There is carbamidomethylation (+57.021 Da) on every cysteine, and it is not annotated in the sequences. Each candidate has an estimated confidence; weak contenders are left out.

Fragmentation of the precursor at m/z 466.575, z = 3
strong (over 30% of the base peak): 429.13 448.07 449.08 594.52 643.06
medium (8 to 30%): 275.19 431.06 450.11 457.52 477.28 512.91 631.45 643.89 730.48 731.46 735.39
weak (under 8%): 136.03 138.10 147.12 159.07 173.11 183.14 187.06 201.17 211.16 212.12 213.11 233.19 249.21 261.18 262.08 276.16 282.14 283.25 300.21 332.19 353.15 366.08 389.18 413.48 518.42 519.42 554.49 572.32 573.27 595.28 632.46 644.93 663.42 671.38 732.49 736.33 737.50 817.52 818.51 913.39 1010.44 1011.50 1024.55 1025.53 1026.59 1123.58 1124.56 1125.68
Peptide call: LPYPTYWSDKK (99%)
Mods: none
Molecular formula: C68H96N14O18
Calculated monoisotopic mass: 1396.7027 Da
Explained intensity: 42%
Bond coverage: 8 of 10
Protein match: SWI/SNF chromatin-remodeling complex subunit SNF5 (SNF5, P18480)
Residues: 321-331
Protein's organism: Saccharomyces cerevisiae
Ion assignments: {"147.12": "y1", "159.07": "Imm-W", "183.14": "a2", "211.16": "b2", "275.19": "y2", "332.19": "y5++", "429.13": "y10+++", "477.28": "y4", "512.91": "y8++", "572.32": "b5", "573.27": "b5 iso1", "594.52": "y9++", "643.06": "y10++", "663.42": "y5", "735.39": "b6", "736.33": "b6 iso1", "1024.55": "y8", "1025.53": "y8 iso1", "1123.58": "b9", "1124.56": "b9 iso1"}

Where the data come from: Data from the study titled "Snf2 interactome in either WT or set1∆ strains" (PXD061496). organism=Saccharomyces cerevisiae. The study asks whether the histone H3K4 methyltransferase complex SET1C/COMPASS interacts with and methylates the SWI/SNF remodeler subunit Snf2 in vivo. GFP-tagged Snf2 was affinity-purified with GFP nanobodies from wild-type and set1 deletion yeast strains (three biological replicates each, plus untagged controls), and co-purifying proteins and modifications were identified by LC-MS/MS. Proteolytic enzyme: trypsin. The mass spectrometer was Orbitrap Fusion. Fragment tolerance: 0.5 m/z.